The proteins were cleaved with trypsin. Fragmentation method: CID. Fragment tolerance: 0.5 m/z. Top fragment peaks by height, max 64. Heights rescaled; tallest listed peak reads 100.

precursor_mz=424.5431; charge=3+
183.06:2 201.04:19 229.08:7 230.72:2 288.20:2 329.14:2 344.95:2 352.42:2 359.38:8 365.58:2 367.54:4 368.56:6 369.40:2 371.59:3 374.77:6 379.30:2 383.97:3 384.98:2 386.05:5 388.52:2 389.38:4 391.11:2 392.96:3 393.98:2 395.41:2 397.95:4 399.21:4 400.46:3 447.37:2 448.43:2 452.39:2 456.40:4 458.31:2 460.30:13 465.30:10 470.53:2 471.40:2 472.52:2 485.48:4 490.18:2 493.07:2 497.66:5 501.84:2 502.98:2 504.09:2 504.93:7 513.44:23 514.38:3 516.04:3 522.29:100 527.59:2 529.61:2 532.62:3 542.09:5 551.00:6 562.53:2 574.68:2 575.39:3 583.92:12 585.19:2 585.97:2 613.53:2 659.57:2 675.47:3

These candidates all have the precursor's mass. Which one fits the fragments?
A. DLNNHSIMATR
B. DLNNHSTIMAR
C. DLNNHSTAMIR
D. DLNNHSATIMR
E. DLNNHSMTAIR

Option E: DLNNHSMTAIR. Match counts for b and y ions: 4 for A, 6 for B, 6 for C, 3 for D and 8 for E.

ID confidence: 0.95
Annotation:
mz,ion
201.04,a_2
229.08,b_2
288.20,y_2
359.38,y_3
460.30,y_4
465.30,y_8^2
513.44,y_9-H2O^2
522.29,y_9^2